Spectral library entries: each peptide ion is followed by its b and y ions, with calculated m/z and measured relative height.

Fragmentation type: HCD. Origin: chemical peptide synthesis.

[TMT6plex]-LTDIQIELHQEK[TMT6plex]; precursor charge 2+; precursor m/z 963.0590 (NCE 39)
343.254 <32> = b1;
376.276 <35> = y1;
444.302 <12> = b2;
505.318 <25> = y2;
559.329 <100> = b3;
627.356 <1> = y8++;
633.377 <37> = y3;
646.874 <2> = b9++;
672.413 <27> = b4;
683.898 <1> = y9++;
710.904 <3> = b10++;
770.436 <43> = y4;
775.425 <2> = b11++;
791.936 <2> = y11++;
800.472 <46> = b5;
883.520 <22> = y5;
913.556 <20> = b6;
1012.562 <16> = y6;
1042.598 <39> = b7;
1125.646 <9> = y7;
1155.682 <20> = b8;
1253.705 <5> = y8;
1292.741 <7> = b9;
1366.789 <10> = y9;
1420.800 <4> = b10;
1481.816 <3> = y10;
1549.842 <2> = b11;
1582.864 <5> = y11

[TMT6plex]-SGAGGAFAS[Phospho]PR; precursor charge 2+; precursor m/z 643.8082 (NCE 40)
175.119 <60> = y1;
272.172 <100> = y2;
317.202 <17> = b1;
374.224 <10> = b2;
445.261 <17> = b3;
502.282 <5> = b4;
559.304 <25> = b5;
630.341 <53> = b6;
777.409 <33> = b7;
848.446 <7> = b8

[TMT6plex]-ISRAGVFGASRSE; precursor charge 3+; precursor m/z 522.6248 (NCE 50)
148.060 <56> = y1;
235.092 <38> = y2;
293.697 <28> = b3++;
343.254 <80> = b1;
357.727 <20> = b5++;
391.194 <11> = y3;
407.261 <20> = b6++;
430.286 <36> = b2;
478.226 <23> = y4;
480.795 <19> = b7++;
509.306 <63> = b8++;
544.824 <23> = b9++;
549.263 <21> = y5;
588.340 <11> = b10++;
606.284 <100> = y6;
753.353 <62> = y7;
852.421 <10> = y8;
909.442 <21> = y9;
980.480 <17> = y10

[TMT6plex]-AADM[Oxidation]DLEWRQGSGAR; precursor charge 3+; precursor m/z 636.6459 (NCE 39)
175.119 <49> = y1;
246.156 <2> = y2;
301.207 <18> = b1;
303.178 <6> = y3;
366.199 <4> = y7++;
372.244 <12> = b2;
390.210 <4> = y4;
447.231 <20> = y5;
459.239 <100> = y8++;
487.271 <45> = b3;
523.760 <2> = y9++;
575.290 <24> = y6;
580.302 <96> = y10++;
637.815 <8> = y11++;
711.333 <2> = y12++;
749.334 <10> = b5

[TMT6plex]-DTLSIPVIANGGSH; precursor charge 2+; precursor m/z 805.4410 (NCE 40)
156.077 <100> = y1;
243.109 <23> = y2;
300.130 <9> = y3;
345.197 <22> = b1;
357.152 <20> = y4;
446.245 <18> = b2;
471.195 <9> = y5;
542.232 <12> = y6;
559.329 <25> = b3;
646.361 <81> = b4;
655.316 <4> = y7;
759.445 <53> = b5;
851.437 <6> = y9;
856.498 <8> = b6;
955.566 <18> = b7;
1068.650 <3> = b8

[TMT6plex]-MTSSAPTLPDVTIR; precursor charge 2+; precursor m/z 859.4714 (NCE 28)
175.119 <23> = y1;
361.211 <46> = b1;
389.251 <6> = y3;
462.258 <24> = b2;
488.319 <100> = y4;
549.290 <17> = b3;
636.322 <21> = b4;
679.370 <9> = y13++;
700.399 <25> = y6;
707.360 <70> = b5;
905.460 <14> = b7;
1011.583 <52> = y9;
1018.544 <42> = b8;
1082.620 <15> = y10;
1169.652 <13> = y11;
1230.624 <44> = b10;
1256.684 <22> = y12;
1357.732 <31> = y13;
1543.824 <7> = b13

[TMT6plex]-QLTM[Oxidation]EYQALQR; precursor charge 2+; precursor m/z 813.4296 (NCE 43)
175.119 <54> = y1;
303.178 <11> = y2;
358.229 <100> = b1;
416.262 <6> = y3;
471.313 <32> = b2;
487.299 <10> = y4;
572.361 <28> = b3;
615.357 <7> = y5;
778.421 <23> = y6;
848.439 <11> = b5;
907.463 <11> = y7

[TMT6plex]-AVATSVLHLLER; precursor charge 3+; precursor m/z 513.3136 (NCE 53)
175.119 <60> = y1;
301.207 <92> = b1;
304.162 <8> = y2;
334.198 <4> = y5++;
400.276 <100> = b2;
417.246 <25> = y3;
471.313 <75> = b3;
530.330 <39> = y4;
572.361 <54> = b4;
659.393 <38> = b5;
667.389 <14> = y5;
758.461 <5> = b6;
780.473 <7> = y6

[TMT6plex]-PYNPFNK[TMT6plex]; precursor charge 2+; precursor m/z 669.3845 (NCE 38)
327.223 <3> = b1;
367.724 <1> = y4++;
376.276 <28> = y1;
490.286 <38> = b2;
604.329 <77> = b3;
637.387 <12> = y3;
701.382 <5> = b4;
734.440 <100> = y4;
848.483 <27> = y5;
962.493 <8> = b6;
1011.546 <7> = y6